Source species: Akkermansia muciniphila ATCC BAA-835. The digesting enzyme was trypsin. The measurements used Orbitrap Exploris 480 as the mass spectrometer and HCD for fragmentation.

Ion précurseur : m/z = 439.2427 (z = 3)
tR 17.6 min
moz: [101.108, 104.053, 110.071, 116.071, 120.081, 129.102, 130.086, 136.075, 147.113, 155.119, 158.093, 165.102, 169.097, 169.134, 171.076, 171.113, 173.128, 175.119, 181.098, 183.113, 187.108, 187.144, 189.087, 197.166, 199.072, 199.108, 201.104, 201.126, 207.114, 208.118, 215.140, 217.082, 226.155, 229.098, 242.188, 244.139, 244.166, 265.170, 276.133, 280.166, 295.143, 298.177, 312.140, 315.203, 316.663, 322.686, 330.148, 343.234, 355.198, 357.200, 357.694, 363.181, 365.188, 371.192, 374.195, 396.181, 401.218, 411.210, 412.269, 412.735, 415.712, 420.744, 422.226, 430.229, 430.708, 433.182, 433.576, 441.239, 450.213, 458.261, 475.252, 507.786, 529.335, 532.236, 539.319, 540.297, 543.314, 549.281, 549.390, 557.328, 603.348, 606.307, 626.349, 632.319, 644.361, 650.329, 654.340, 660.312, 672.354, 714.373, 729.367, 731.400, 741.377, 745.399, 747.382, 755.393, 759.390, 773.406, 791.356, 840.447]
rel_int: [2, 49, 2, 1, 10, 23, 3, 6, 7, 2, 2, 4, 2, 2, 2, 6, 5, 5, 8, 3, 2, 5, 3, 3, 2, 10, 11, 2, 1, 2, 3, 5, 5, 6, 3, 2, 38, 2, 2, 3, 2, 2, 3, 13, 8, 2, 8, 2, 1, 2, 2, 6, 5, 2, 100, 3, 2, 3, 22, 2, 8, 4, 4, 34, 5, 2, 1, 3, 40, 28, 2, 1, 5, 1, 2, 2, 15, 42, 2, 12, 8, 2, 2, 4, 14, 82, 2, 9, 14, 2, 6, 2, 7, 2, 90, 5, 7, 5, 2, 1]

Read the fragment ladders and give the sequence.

The precursor ion at m/z 439.2427 carries charge 3+, so its neutral mass is 1314.706 Da.

y series, reading in from the C-terminus, initial value water plus a proton (19.018):
y1 147.113: +128.095 = K
y2 244.166: +97.053 = P
y3 315.203: +71.037 = A
y4 430.229: +115.026 = D
y5 543.314: +113.085 = L/I
y6 644.361: +101.047 = T
y7 759.390: +115.029 = D
From the last y ion to the intact peptide (MH+): 556.32 = an unresolved gap

For the b series, read from the N-terminus and start from a proton (1.007):
b2 242.188: +241.181 = a gap consistent with K + L/I
b3 343.234: +101.046 = T
b4 458.261: +115.027 = D
b5 557.328: +99.067 = V
b6 672.354: +115.026 = D
b7 773.406: +101.052 = T

Putting the steps together: [241.181 Da]TDVDTLDAPK. This is not a full sequence. Mass does not tell L from I, so L stands for either.

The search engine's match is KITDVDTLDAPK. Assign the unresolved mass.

- KI: calculated 241.179, observed 241.181
The peptide's calculated mass is 1314.703 Da.

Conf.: confident
What each peak is: 244.166 -> y2; 430.229 -> y4; 458.261 -> b4; 129.102 -> y1-H2O; 543.314 -> y5; 644.361 -> y6; 672.354 -> b6; 315.203 -> y3; 557.328 -> b5; 147.113 -> y1; 741.377 -> y7-H2O; 759.390 -> y7; 755.393 -> b7-H2O; 226.155 -> y2-H2O; 773.406 -> b7; 529.335 -> a5; 441.239 -> b4-NH3; 130.086 -> y1-NH3; 242.188 -> b2; 343.234 -> b3; 322.686 -> y6(2+); 101.108 -> a1; 371.192 -> y7-H2O(2+); 298.177 -> y3-NH3; 626.349 -> y6-H2O; 539.319 -> b5-H2O; 540.297 -> b5-NH3; 654.340 -> b6-H2O; 840.447 -> y8-H2O
Likely co-fragmented peptide: MPTVSGMR (2+, m/z 439.72): 175.119 -> y1; 330.148 -> b3; 363.181 -> y3; 450.213 -> y4; 549.281 -> y5; 650.329 -> y6; 747.382 -> y7